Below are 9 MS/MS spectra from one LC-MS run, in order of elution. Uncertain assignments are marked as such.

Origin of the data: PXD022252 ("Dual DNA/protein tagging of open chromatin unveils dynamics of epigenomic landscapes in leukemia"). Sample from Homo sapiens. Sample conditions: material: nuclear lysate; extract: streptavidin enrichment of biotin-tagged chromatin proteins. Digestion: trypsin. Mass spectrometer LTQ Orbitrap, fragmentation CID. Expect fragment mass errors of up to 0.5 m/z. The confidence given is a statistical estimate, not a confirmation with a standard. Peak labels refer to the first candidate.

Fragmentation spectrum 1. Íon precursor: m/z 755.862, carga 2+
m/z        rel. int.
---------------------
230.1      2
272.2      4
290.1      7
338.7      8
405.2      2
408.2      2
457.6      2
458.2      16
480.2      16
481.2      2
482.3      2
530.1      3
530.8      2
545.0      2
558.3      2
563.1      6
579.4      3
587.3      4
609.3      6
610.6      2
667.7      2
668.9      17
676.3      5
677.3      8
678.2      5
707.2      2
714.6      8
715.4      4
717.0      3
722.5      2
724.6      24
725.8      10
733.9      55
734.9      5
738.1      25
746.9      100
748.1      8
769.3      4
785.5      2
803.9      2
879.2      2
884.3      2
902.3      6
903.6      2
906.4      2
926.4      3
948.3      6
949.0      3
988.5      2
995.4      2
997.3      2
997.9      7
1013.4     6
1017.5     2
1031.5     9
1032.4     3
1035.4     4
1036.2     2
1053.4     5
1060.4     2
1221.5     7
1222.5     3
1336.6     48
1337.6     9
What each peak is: y2 290.1, y5 563.1, y8 902.3, y9 1031.5, b2 480.2, b3 609.3, b6 948.3, b9 1221.5, b10 1336.6, y2-H2O 272.2, y8-H2O 884.3, y9-H2O 1013.4, prec-H2O²⁺ 746.9, b2 13C 481.2, y9 13C 1032.4, b9 13C 1222.5, b10 13C 1337.6
Peptide: (tmt)-IDEPLEGSEDR + a sodium ion in place of a proton (+21.982 Da) (site open)
Conf.: 0.90
Species: Homo sapiens

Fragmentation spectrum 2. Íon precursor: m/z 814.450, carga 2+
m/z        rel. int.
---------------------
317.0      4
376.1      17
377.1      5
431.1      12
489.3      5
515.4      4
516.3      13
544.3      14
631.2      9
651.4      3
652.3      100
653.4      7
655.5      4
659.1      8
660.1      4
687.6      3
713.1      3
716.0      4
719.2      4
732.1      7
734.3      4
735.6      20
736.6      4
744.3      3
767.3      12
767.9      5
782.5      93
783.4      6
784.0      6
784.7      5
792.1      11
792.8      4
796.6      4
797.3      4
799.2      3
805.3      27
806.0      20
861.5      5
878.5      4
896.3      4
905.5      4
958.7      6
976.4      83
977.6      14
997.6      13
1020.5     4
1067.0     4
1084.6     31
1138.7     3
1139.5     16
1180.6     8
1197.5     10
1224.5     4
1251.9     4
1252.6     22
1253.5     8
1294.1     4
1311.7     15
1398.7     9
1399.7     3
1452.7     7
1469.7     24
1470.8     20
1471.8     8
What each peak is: y1 376.1, y2 489.3, y3 652.3, y4 767.3, y5 896.3, y6 997.6, y7 1084.6, y8 1197.5, y9 1311.7, b1 317.0, b2 431.1, b3 544.3, b4 631.2, b6 861.5, b7 976.4, b8 1139.5, b9 1252.6, y5-H2O 878.5, y8-NH3 1180.6, a3 516.3, a9 1224.5, prec-H2O²⁺ 805.3, y1 13C 377.1, y3 13C 653.4, b7 13C 977.6, b9 13C 1253.5
Peptide: (tmt)-SNLSTEDYIK(tmt)
Conf.: 0.99
Mods: a TMT 6/10/11-plex tag on the N-terminus and a TMT 6/10/11-plex tag on K10; Species: Homo sapiens; Order not fixed by the main ion series: none

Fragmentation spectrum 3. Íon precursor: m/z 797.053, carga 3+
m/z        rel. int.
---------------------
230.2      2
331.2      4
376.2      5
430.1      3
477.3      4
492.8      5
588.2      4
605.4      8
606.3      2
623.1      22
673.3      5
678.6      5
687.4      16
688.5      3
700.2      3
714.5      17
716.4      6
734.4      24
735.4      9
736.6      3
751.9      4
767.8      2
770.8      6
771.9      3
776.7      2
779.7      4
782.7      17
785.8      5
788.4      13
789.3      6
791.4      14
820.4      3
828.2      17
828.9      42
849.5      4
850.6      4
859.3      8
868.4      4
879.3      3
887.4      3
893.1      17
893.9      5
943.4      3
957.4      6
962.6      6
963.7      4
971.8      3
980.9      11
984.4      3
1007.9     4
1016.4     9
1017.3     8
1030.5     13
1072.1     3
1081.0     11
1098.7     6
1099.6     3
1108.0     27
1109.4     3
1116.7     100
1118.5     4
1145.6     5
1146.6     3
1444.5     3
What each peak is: y1 376.2, y2 477.3, y3 605.4, y4 734.4, y5 849.5, y6 962.6, y8²⁺ 623.1, y9²⁺ 687.4, y10²⁺ 751.9, y12²⁺ 859.3, y14²⁺ 980.9, y15²⁺ 1030.5, b1 331.2, b4 673.3, b5 788.4, b6 887.4, b7 1016.4, b8 1145.6, b10²⁺ 714.5, b11²⁺ 770.8, b12²⁺ 828.2, b13²⁺ 893.1, y4-H2O 716.4, prec-H2O³⁺ 791.4, y3 13C 606.3, y4 13C 735.4, b5 13C 789.3, y6 13C 963.7, b8 13C 1146.6
Peptide: (tmt)-TVNEDVEEMEIDEQTK(tmt) with a sodium ion in place of a proton (+21.982 Da) (unlocalised)
Conf.: 0.90
Species: Homo sapiens

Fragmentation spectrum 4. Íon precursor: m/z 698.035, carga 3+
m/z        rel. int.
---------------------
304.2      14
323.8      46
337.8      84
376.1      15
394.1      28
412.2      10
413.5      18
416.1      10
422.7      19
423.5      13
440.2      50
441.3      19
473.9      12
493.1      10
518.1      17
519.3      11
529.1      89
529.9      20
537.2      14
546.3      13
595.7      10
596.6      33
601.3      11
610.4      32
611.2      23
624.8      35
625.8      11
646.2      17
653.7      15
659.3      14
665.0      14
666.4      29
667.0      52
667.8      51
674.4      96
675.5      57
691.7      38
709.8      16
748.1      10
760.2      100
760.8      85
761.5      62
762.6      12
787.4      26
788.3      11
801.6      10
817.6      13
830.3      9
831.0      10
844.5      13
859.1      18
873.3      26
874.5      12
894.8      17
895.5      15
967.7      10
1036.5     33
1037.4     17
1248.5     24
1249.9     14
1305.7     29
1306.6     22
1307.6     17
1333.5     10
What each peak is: y2 304.2, y6 760.2, y7 873.3, y8 1036.5, y10 1248.5, y10²⁺ 624.8, y11 1305.7, y11²⁺ 653.7, y12²⁺ 709.8, b2 440.2, b3 537.2, b4 674.4, b4²⁺ 337.8, b5 787.4, b6 844.5, b6²⁺ 422.7, b8²⁺ 529.1, b9²⁺ 610.4, b10²⁺ 667.0, b13²⁺ 830.3, b14²⁺ 894.8, y3-NH3 416.1, b9-H2O²⁺ 601.3, a2 412.2, b2 13C 441.3, b5 13C 788.3, y7 13C 874.5, y8 13C 1037.4, y11 13C 1306.6
Peptide: (tmt)-PIPHIGPDYIPTEEER
Conf.: 0.99
Mods: a TMT 6/10/11-plex tag on the N-terminus; Species: Homo sapiens; Order not fixed by the main ion series: P1-I2, P7-D8, P11-E13, E15-R16

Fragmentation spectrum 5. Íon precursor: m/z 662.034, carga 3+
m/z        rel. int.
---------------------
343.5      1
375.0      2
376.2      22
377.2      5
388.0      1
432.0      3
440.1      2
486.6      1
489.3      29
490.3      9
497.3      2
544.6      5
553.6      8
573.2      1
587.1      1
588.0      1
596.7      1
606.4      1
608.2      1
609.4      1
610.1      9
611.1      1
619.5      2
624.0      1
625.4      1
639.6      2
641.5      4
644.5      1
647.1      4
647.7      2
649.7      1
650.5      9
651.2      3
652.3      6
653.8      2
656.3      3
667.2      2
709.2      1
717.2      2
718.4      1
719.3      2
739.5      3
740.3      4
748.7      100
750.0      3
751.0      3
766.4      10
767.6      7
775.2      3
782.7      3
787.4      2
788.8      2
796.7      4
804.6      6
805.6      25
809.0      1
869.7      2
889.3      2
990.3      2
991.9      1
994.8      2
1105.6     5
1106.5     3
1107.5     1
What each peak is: y1 376.2, y2 489.3, y3 652.3, y4 766.4, y12²⁺ 804.6, b1 377.2, b8 1105.6, b9²⁺ 610.1, b11²⁺ 748.7, y2 13C 490.3, b8 13C 1106.5
Peptide: (tmt)-FNNLGNTDINYIK(tmt)
Conf.: 0.99
Mods: a TMT 6/10/11-plex tag on the N-terminus and a TMT 6/10/11-plex tag on K13; Species: Homo sapiens; Order not fixed by the main ion series: N2-D8

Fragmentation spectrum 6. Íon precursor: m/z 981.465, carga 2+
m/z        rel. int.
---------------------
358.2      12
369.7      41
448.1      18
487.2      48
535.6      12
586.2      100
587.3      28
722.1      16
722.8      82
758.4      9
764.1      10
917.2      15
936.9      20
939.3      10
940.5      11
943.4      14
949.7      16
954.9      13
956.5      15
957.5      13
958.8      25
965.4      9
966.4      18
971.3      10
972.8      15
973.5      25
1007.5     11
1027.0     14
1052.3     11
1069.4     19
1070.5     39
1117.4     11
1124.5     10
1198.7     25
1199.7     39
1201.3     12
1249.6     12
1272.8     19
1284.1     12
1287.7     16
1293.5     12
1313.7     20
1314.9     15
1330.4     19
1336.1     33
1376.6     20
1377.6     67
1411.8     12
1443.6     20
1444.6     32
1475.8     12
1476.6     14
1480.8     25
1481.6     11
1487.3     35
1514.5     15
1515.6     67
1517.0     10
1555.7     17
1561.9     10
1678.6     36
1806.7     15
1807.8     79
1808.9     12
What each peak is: y3 448.1, y6 764.1, y11 1376.6, y12 1475.8, b1 358.2, b2 487.2, b3 586.2, b6 956.5, b7 1069.4, b8 1198.7, b10 1443.6, b11 1514.5, b13 1806.7, b6-NH3 939.3, b3 13C 587.3
Peptide: (tmt)-QEVPSWLENMAYEH
Conf.: 0.99
Mods: a TMT 6/10/11-plex tag on the N-terminus; Order not fixed by the main ion series: P4-W6, N9-M10, Y12-E13

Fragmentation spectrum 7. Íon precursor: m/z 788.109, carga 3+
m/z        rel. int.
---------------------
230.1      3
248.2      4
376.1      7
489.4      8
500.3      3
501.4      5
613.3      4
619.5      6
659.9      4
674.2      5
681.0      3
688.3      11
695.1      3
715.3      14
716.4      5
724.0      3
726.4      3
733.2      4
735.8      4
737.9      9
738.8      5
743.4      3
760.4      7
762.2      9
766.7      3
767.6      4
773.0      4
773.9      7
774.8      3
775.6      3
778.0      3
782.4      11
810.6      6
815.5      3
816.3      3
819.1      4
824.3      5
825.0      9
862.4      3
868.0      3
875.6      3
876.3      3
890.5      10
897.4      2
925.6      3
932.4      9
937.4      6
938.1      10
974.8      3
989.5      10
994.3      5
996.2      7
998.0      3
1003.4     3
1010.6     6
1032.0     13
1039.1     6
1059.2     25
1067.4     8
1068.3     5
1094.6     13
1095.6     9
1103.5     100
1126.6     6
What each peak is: y1 376.1, y2 489.4, y12²⁺ 762.2, y14²⁺ 875.6, y15²⁺ 932.4, y18²⁺ 1032.0, b4 500.3, b5 613.3, b6 726.4, b8 897.4, b14²⁺ 778.0, prec-H2O³⁺ 782.4
Peptide: (tmt)-AAGALLNGPPQFSTAPEIK(tmt) plus a sodium ion in place of a proton (+21.982 Da), site not determined
Conf.: 0.90
Species: Homo sapiens

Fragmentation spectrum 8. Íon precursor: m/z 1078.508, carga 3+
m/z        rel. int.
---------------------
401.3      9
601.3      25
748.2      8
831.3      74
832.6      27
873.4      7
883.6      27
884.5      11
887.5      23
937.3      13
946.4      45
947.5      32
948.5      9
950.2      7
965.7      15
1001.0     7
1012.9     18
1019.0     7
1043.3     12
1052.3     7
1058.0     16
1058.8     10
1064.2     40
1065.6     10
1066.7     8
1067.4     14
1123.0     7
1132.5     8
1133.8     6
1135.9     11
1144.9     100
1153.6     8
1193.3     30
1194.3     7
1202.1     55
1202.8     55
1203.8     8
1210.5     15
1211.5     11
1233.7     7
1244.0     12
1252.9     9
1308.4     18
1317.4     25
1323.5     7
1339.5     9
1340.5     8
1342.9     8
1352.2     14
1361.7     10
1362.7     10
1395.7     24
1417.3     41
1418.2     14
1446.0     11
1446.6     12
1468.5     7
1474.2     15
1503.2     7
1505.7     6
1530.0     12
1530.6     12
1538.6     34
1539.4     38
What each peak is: nothing assigned
Peptide: no reliable match

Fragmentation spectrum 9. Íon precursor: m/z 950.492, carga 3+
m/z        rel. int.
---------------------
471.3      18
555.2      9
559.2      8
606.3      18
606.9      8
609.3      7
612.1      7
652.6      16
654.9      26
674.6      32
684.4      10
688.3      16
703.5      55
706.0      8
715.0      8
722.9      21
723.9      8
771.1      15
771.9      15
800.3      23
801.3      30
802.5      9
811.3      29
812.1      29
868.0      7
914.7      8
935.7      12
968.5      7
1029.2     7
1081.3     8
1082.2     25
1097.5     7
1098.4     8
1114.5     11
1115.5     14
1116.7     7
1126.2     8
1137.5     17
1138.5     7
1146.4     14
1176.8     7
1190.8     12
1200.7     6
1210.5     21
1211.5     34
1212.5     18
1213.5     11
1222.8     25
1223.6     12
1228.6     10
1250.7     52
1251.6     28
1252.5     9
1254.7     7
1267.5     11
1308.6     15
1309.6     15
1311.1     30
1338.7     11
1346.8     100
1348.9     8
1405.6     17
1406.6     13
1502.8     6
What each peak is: nothing assigned
Peptide: unidentified